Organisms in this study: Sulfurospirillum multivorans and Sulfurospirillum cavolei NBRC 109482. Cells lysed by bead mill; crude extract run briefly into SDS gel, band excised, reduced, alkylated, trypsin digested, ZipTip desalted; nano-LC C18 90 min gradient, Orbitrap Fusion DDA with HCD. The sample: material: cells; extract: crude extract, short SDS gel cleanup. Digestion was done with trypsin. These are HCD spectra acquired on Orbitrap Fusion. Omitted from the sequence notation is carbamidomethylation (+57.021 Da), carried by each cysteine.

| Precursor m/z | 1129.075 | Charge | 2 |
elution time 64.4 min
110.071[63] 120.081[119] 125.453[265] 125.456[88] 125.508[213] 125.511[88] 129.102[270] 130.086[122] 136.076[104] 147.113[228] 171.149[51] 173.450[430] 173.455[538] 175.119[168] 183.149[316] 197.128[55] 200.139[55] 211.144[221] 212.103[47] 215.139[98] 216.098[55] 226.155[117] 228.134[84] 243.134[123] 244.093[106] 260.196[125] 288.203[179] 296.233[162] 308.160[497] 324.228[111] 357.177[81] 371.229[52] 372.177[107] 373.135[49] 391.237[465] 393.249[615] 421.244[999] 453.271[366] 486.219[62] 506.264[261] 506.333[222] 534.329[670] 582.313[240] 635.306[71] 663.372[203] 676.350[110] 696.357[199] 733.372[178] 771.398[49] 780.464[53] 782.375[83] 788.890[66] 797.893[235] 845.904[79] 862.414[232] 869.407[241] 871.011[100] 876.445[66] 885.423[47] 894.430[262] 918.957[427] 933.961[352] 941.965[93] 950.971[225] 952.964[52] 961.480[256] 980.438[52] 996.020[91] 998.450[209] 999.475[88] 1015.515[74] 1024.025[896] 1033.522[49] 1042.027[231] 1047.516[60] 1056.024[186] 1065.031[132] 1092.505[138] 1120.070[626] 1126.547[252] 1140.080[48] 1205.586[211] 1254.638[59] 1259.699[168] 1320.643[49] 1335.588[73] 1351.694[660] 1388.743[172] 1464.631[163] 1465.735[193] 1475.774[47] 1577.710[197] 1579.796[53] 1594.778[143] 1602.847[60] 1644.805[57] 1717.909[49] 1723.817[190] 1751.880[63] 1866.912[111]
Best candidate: [-17.0265]-QVPIIEENPKKESFEDMIK
Reliability: near certain
PTMs: cyclisation to pyroglutamate on the N-terminus
Chemical formula: C101H161N23O33S
Calculated monoisotopic mass: 2256.1348 Da
Matched intensity: 71%
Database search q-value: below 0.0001
Taxon: Sulfurospirillum multivorans
Precursor neutral mass: 2256.135 Da
Order not shown by the fragments: Q1-V2
Identified fragments: 147.113 = y1, 260.196 = y2, 391.237 = y3, 506.264 = y4, 635.306 = y5, 782.375 = y6, 869.407 = y7, 998.450 = y8, 1126.547 = y9, 1254.638 = y10, 1351.694 = y11, 676.350 = y11++, 1465.735 = y12, 733.372 = y12++, 1594.778 = y13, 797.893 = y13++, 1723.817 = y14, 862.414 = y14++, 918.957 = y15++, 1024.025 = y17++, 308.160 = b3, 421.244 = b4, 534.329 = b5, 663.372 = b6, 1259.699 = b11, 1388.743 = b12, 1475.774 = b13, 1751.880 = b15, 876.445 = b15++, 1866.912 = b16, 933.961 = b16++, 999.475 = b17++, 1056.024 = b18++, 129.102 = y1-H2O, 130.086 = y1-NH3, 980.438 = y8-H2O, 788.890 = y13-H2O++, 1015.515 = y17-NH3++, 1047.516 = b18-NH3++, 393.249 = a4, 506.333 = a5, 1120.070 = p-H2O++, 183.149 = int. PI-CO, 197.128 = int. VP, 211.144 = int. PI, 212.103 = int. NP, 215.139 = int. IE-CO, 216.098 = int. EN-CO, 226.155 = int. PK, 243.134 = int. IE, 244.093 = int. EN, 324.228 = int. PII, 372.177 = int. IEE, 373.135 = int. EEN, 453.271 = int. PIIE, 486.219 = int. IEEN, 582.313 = int. PIIEE, 696.357 = int. PIIEEN, 120.081 = F immonium